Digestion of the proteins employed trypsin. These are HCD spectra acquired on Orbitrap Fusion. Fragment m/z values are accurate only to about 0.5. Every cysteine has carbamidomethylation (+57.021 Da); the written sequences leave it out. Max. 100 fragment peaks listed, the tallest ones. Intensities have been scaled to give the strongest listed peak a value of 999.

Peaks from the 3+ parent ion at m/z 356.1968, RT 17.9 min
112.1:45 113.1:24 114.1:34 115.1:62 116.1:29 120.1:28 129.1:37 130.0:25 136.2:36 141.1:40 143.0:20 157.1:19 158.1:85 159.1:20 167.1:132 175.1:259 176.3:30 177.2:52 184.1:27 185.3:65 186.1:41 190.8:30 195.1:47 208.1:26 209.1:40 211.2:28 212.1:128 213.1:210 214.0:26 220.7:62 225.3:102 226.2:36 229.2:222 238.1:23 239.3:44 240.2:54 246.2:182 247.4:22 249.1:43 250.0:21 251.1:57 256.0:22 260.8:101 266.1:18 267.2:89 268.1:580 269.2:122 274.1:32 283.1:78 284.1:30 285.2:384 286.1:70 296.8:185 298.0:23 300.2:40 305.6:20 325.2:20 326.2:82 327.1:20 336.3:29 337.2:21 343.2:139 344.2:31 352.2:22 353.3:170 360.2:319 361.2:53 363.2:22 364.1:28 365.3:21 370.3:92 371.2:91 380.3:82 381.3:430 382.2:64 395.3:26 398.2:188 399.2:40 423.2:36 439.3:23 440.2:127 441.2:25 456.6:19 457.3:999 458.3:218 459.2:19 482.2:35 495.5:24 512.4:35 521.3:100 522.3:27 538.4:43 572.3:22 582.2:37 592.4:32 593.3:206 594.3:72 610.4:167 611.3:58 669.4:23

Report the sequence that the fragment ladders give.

The uncharged mass of the precursor at m/z 356.1968 (3+) is 1065.569 Da.

y ladder, read from the C-terminal end, beginning with water plus a proton (19.018):
y1 175.1: +156.1 = R
y2 246.2: +71.1 = A
y3 360.2: +114.0 = N
y4 457.3: +97.1 = P
y5 572.3: +115.0 = D
y6 669.4: +97.1 = P
Subtract the last y ion from the whole peptide (MH+): 397.2 = a gap that this step does not resolve

The b ladder begins at 1.007 (a proton) and is read from the N-terminus:
b2 285.2: +284.2 = perhaps F + H, or H + M(+15.99), or K/Q + R (order unknown)
b3 398.2: +113.0 = L/I
b5 610.4: +212.2 = perhaps D + P, or L/I + V (order unknown)

The steps fix {284.2}LPDPNAR, where a mass stands for residues that they leave open. I and L are not distinguished.

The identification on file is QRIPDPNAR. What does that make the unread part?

Gap 284.2 -> QR (284.160)
Peptide mass: 1065.568 Da (calculated).

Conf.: 99%
Assigned peaks: 157.1 is y1-H2O; 158.1 is y1-NH3; 175.1 is y1; 229.2 is y4++ or y2-NH3; 246.2 is y2; 267.2 is b2-H2O; 268.1 is b2-NH3; 285.2 is b2; 296.8 is b5-H2O++; 326.2 is y6-H2O++; 343.2 is y3-NH3; 360.2 is y3; 361.2 is y3 isotope; 370.3 is a3; 380.3 is b3-H2O; 381.3 is b3-NH3; 382.2 is b3-NH3 isotope; 398.2 is b3; 399.2 is b3 isotope; 440.2 is y4-NH3; 441.2 is y4-NH3 isotope; 457.3 is y4; 458.3 is y4 isotope; 572.3 is y5; 610.4 is b5; 611.3 is b5 isotope; 669.4 is y6